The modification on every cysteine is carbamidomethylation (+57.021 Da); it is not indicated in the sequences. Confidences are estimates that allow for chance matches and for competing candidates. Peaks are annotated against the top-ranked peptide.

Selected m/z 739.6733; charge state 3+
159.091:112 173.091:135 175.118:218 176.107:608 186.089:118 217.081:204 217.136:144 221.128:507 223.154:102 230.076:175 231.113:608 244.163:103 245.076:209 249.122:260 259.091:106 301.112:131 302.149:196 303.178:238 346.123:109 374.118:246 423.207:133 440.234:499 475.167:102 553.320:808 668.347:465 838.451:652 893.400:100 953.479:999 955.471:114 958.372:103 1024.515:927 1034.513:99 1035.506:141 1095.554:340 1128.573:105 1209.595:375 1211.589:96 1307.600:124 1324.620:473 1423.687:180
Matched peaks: {"internal TA": 173.091, "y1": 175.118, "internal TD": 217.081, "a2": 221.128, "internal DN": 230.076, "b2-H2O": 231.113, "internal DE": 245.076, "b2": 249.122, "internal EE": 259.091, "internal DNA": 301.112, "b3-H2O": 302.149, "y2": 303.178, "internal TDE": 346.123, "internal DEE": 374.118, "y3-NH3": 423.207, "y3": 440.234, "internal TDEE": 475.167, "y4": 553.320, "y5": 668.347, "y7": 838.451, "y8": 953.479, "y9": 1024.515, "y10": 1095.554, "y11": 1209.595, "y12-NH3": 1307.600, "y12": 1324.620, "y13": 1423.687}
Likeliest peptide: FTATDEEVDNAADVADIHQR
Est. probability: 99%
Monoisotopic mass: 2215.9982 Da
Bonds covered: 13 of 19
Neutral mass: 2215.998 Da
Residues whose order the peaks leave open: F1-T2, A3-E7, V14-A15

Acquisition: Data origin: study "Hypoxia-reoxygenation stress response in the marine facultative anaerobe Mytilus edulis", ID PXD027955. Sample origin: Mytilus edulis. Protease for the digest: trypsin. Instrument: Q Exactive.